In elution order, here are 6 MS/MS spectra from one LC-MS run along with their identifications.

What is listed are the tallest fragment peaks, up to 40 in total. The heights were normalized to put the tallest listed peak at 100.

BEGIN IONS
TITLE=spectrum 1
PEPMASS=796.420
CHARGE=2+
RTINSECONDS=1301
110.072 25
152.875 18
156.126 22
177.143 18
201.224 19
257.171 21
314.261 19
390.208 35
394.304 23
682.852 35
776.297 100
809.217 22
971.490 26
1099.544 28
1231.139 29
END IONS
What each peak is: 110.072 [Imm-H] | 390.208 [y4] | 682.852 [y12++] | 971.490 [y9] | 1099.544 [y10]
Plausible peptides:
#1 VQHKQQQLPDGTGR, high, 90%
PTMs: none
Explained intensity: 34%
Source protein: Spectrin beta chain, non-erythrocytic 2 (SPTBN2, O15020)

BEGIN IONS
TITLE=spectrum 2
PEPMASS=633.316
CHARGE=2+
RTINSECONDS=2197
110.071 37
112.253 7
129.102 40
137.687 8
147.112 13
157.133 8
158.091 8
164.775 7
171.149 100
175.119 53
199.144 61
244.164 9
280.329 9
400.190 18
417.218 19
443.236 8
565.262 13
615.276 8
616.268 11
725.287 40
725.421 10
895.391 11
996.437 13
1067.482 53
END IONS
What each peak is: 129.102 [y1-H2O] | 147.112 [y1] | 171.149 [a2] | 199.144 [b2] | 565.262 [y5] | 725.287 [y6] | 895.391 [y8] | 996.437 [y9] | 1067.482 [y10]
Plausible peptides:
#1 VVATGLC[Carbamidomethyl]GTEMK, very high, 99%
PTMs: carbamidomethylation on C7
Explained intensity: 61%
Source protein: Alcohol dehydrogenase 6 (ADH6, P28332)

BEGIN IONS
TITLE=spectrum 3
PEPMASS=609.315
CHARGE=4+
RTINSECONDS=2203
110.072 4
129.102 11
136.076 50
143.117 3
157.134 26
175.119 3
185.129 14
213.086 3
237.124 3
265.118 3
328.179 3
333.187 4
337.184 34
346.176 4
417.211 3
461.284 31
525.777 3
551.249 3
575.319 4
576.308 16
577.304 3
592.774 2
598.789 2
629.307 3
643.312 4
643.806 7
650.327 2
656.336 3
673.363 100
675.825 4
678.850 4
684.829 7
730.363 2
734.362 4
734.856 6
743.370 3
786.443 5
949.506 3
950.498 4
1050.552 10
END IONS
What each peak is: 110.072 [Imm-H] | 136.076 [Imm-Y] | 157.134 [a2] | 175.119 [y1] | 185.129 [b2] | 213.086 [int PD] | 237.124 [int TY-CO] | 265.118 [int TY] | 328.179 [y6-H2O++] | 333.187 [y3] | 337.184 [y6++] | 461.284 [y4] | 525.777 [y9++] | 575.319 [y10++] | 576.308 [y5] | 598.789 [b11-H2O++] | 643.312 [b12++] | 650.327 [b6] | 656.336 [y6-NH3] | 673.363 [y6] | 734.362 [b14-H2O++] | 734.856 [b14-NH3++] | 743.370 [b14++] | 786.443 [y7] | 949.506 [y8] | 1050.552 [y9]
Plausible peptides:
#1 AIVHDNKDGTYAVTYIPDKTGR, very high, 99%
PTMs: none
Explained intensity: 85%
Source protein: Filamin-B (FLNB, O75369)

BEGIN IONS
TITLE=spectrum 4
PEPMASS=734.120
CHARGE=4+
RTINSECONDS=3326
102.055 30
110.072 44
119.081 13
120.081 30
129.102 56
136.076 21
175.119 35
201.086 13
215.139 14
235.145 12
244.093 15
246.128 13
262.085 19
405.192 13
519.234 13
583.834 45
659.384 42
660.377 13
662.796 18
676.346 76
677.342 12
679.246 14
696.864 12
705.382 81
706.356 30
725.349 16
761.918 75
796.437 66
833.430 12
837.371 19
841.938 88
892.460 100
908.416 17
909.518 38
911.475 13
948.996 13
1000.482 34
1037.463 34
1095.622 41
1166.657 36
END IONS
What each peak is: 102.055 [Imm-E] | 110.072 [Imm-H] | 120.081 [Imm-F] | 175.119 [y1] | 201.086 [int AE] | 215.139 [int LT] | 244.093 [int NE] | 262.085 [int TC[Carbamidomethyl]] | 519.234 [b9++] | 583.834 [y10++] | 659.384 [y5] | 696.864 [y12-NH3++] | 705.382 [y12++] | 761.918 [y13++] | 796.437 [y6] | 833.430 [y14-NH3++] | 837.371 [b7] | 841.938 [y14++] | 892.460 [y15++] | 908.416 [b8] | 909.518 [y7] | 948.996 [y16++] | 1037.463 [b9] | 1095.622 [y9] | 1166.657 [y10]
Plausible peptides:
#1 FSKVEDMAELTC[Carbamidomethyl]LNEASVLHNLKER, very high, 99%
PTMs: carbamidomethylation on C12
Explained intensity: 72%
Source protein: Myosin-9 (MYH9, P35579)

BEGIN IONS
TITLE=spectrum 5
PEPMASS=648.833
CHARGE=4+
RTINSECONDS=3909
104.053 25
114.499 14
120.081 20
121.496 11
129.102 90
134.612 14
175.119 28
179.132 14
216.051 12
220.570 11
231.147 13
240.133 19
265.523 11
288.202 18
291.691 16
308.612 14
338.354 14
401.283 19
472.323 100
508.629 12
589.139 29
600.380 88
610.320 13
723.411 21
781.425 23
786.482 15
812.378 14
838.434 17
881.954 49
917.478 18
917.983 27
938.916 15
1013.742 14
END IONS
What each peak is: 104.053 [Imm-M] | 120.081 [Imm-F] | 175.119 [y1] | 240.133 [b2-H2O] | 288.202 [y2] | 401.283 [y3] | 472.323 [y4] | 600.380 [y5] | 610.320 [b5-H2O] | 723.411 [y13++] | 786.482 [y7] | 838.434 [y15++] | 881.954 [y16++] | 917.478 [y17++] | 917.983 [y17++ iso1] | 938.916 [b17-NH3++]
Plausible peptides:
#1 EKEQLMASDDFGRDLASVQALLR, high, 90%
PTMs: none
Explained intensity: 60%
Source protein: Spectrin alpha chain, non-erythrocytic 1 (SPTAN1, Q13813)

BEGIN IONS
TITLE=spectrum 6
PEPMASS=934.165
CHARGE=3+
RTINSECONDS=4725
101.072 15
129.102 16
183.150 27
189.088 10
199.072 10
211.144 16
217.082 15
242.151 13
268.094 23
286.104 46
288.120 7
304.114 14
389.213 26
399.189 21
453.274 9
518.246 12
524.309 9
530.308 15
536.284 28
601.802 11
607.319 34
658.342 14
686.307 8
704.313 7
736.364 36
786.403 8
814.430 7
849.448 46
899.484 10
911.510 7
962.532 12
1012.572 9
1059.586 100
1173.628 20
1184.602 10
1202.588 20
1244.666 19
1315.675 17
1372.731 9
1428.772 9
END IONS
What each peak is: 101.072 [Imm-Q] | 129.102 [y1-H2O] | 183.150 [int PI-CO] | 189.088 [a2] | 199.072 [b2-H2O] | 211.144 [int PI] | 217.082 [b2] | 242.151 [int QL] | 286.104 [b3-H2O] | 288.120 [int TGE] | 304.114 [b3] | 389.213 [y4] | 399.189 [b4-H2O] | 453.274 [int PILE] | 518.246 [b5] | 524.309 [int PILEA] | 536.284 [y5] | 601.802 [b11++] | 607.319 [y6] | 658.342 [b12++] | 686.307 [b7-H2O] | 704.313 [b7] | 736.364 [y7] | 814.430 [b15++] | 849.448 [y8] | 962.532 [y9] | 1059.586 [y10] | 1173.628 [y11] | 1202.588 [b11] | 1244.666 [y12] | 1315.675 [b12] | 1372.731 [y13] | 1428.772 [b13]
Plausible peptides:
#1 DTSITGELEKQLLQANPILEAFGNAK, very high, 99%
PTMs: none
Explained intensity: 89%
Source protein: Myosin-11 (MYH11, P35749)

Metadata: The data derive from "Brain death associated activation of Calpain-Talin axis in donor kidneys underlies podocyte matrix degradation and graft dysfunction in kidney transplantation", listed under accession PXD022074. The sample derives from Homo sapiens. The sample: run type: fraction series; material: kidney cortex biopsy, pooled; fraction: gel slice 04. Proteins were digested with trypsin. Spectra were acquired on Q Exactive HF.